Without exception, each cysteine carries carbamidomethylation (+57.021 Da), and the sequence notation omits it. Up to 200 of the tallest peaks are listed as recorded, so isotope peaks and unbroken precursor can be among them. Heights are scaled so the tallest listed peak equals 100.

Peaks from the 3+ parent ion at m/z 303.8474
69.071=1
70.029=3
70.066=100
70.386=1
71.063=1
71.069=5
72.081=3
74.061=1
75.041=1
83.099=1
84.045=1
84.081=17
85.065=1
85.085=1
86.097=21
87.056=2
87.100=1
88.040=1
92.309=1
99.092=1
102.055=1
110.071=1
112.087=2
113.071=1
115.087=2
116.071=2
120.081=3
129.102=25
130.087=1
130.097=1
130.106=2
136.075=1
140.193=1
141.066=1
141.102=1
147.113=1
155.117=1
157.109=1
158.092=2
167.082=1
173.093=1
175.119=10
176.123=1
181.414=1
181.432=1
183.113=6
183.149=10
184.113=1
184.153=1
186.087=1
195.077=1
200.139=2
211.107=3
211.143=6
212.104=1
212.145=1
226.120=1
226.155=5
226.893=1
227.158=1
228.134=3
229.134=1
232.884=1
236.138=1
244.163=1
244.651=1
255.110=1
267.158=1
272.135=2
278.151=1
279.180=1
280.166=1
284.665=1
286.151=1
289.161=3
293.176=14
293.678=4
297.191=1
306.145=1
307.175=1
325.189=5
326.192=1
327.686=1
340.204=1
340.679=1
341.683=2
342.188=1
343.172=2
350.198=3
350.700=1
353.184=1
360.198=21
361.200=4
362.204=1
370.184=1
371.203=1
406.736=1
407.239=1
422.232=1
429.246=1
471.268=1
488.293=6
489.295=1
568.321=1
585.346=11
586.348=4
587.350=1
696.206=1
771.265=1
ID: PLNPKANR
Estimated probability: 99%
Chemical formula: C39H68N14O11
Explained intensity: 78%
Backbone bonds with an ion: 7 of 7
Measured neutral mass: 908.520 Da
Peptide ends: one end was not made by the enzyme
Order not shown by the fragments: none
Marked peaks: 70.066 [immonium P], 86.097 [immonium L/I], 360.198 [y3], 84.081 [immonium K-17], 293.176 [y5^2], 585.346 [y5], 183.149 [a2], 175.119 [y1], 488.293 [y4], 211.143 [b2], 226.155 [internal-PK], 325.189 [b3], 71.069 [immonium P 13C], 293.678 [y5^2 13C], 586.348 [y5 13C], 361.200 [y3 13C], 228.134 [internal-LN], 289.161 [y2], 350.198 [y6^2], 112.087 [immonium R-17], 87.056 [immonium N], 272.135 [y2-17], 158.092 [y1-17], 343.172 [y3-17], 341.683 [y6-17^2], 200.139 [internal-KA], 342.188 [y3-18], 87.100 [immonium L/I 13C], 236.138 [y4-17^2], 244.651 [y4^2], 85.085 [immonium K-17 13C], 489.295 [y4 13C], 212.104 [internal-NP], 212.145 [b2 13C], 350.700 [y6^2 13C], 186.087 [internal-AN], 307.175 [b3-18], 362.204 [y3 13C2], 184.153 [a2 13C], 227.158 [internal-PK 13C], 157.109 [y1-18], 176.123 [y1 13C], 297.191 [a3], 326.192 [b3 13C], 568.321 [y5-17], 284.665 [y5-17^2], 471.268 [y4-17], 267.158 [b5-17^2], 406.736 [y7^2], 587.350 [y5 13C2]

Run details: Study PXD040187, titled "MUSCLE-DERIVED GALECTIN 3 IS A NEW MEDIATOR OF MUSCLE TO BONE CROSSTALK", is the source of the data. The sample derives from Mus musculus. enzyme=trypsin. Note that the instrument was Q Exactive.